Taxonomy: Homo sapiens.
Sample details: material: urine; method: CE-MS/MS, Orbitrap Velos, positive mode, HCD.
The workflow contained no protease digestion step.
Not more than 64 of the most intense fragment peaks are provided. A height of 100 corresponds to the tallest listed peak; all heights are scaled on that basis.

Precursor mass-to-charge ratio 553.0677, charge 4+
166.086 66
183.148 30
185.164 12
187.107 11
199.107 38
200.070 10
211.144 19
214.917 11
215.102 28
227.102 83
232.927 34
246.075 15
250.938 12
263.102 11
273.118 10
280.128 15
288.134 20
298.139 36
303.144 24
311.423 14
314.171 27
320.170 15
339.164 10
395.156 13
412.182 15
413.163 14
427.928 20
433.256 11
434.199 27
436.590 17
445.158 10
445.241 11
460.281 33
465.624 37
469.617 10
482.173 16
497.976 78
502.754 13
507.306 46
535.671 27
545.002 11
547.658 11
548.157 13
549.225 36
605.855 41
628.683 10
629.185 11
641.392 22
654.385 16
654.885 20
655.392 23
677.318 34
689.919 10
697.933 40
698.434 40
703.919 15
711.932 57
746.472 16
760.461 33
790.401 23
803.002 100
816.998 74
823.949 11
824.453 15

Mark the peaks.
166.086 = y1; 280.128 = y2; 320.170 = b2; 433.256 = b3; 605.855 = b10^2; 655.392 = b11^2; 711.932 = b12^2; 760.461 = b13^2; 507.306 = b13^3; 816.998 = b14^2; 545.002 = b14^3; 263.102 = y2-NH3; 303.144 = b2-NH3; 298.139 = internal-PEA; 412.182 = internal-PEAN

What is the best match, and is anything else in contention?
YRLPPLRKGEVLPLPEANF [0.99]

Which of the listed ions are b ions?
b2, b3, b10, b11, b12, b13 and b14.

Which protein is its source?
Histidine-rich glycoprotein (HRG, P04196), residues 459 to 477.

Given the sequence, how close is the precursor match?
The calculated m/z equals 553.0678; accordingly, the error equals -0.1 ppm.

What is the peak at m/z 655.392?
Ion: b11^2. m/z: 655.392. Corresponds to the first 11 residues (YRLPPLRKGEV), charge 2+.